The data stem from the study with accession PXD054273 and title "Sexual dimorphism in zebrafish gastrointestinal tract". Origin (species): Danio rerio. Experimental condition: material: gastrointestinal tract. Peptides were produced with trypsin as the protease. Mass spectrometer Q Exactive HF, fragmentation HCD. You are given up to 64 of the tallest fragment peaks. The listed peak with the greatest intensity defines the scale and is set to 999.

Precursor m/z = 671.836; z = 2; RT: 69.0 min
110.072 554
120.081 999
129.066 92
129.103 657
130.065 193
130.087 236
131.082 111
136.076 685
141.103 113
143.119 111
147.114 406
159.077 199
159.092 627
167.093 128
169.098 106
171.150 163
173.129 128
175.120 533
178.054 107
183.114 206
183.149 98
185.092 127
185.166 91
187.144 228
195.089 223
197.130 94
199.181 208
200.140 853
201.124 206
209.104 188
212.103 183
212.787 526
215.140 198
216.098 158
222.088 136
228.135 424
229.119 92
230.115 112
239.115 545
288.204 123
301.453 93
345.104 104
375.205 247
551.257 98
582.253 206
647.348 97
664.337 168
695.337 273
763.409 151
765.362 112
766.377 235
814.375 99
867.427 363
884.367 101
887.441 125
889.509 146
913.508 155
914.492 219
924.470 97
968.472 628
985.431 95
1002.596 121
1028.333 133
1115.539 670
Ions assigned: imm F 120.081, imm Y 136.076, y1 175.120, a2 200.140, b2 228.135, b3 375.205, y4 582.253, y5 695.337, y6 766.377, y7 867.427, y8 968.472, y9 1115.539
Call: NLFTTALYEDR, secure
Modifications: none | Theoretical neutral mass: 1341.6565 Da | Intensity explained: 38% | Backbone bonds with an ion: 7 of 10 | Order not fixed by the main ion series: N1-L2, Y8-D10